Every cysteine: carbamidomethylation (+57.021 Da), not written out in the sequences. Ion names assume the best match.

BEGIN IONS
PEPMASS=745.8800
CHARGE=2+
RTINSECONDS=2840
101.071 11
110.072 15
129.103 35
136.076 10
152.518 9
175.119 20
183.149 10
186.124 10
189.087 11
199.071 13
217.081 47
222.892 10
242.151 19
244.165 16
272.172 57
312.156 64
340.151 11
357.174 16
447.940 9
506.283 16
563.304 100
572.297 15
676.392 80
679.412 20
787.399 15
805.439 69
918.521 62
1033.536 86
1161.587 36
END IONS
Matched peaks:
y1 +R 175.119
y2 +P 272.172
y4 +PH 506.283
y5 +G 563.304
y6 +L 676.392
y7 +E 805.439
y8 +L 918.521
y9 +D 1033.536
y10 +Q 1161.587
b2 +DT 217.081
y10-H2O^2+ 572.297
b2-H2O 199.071
b3-H2O 312.156
a2 189.087
internal LQ 242.151
internal LQD 357.174
immonium Q 101.071
immonium H 110.072
Candidates: {"DTLQDLELGPHPR": "90%"}
Monoisotopic mass: 1489.7525 Da
Matched intensity: 83%
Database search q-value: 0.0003
Protein match: Solute carrier family 22 member 13 (SLC22A13, Q9Y226)
Residues: 509-521
Organism: Homo sapiens

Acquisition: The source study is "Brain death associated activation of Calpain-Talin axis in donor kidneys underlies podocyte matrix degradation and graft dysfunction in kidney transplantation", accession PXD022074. This sample is of Homo sapiens origin. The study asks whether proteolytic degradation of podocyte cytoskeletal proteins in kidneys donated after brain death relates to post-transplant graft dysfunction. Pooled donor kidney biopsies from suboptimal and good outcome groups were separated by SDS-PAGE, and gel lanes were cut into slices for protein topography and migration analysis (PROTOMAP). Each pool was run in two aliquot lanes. Recorded for this sample: run type: fraction series; material: kidney cortex biopsy, pooled; fraction: gel slice 10. The digest was prepared with trypsin. MS/MS acquired on Q Exactive HF.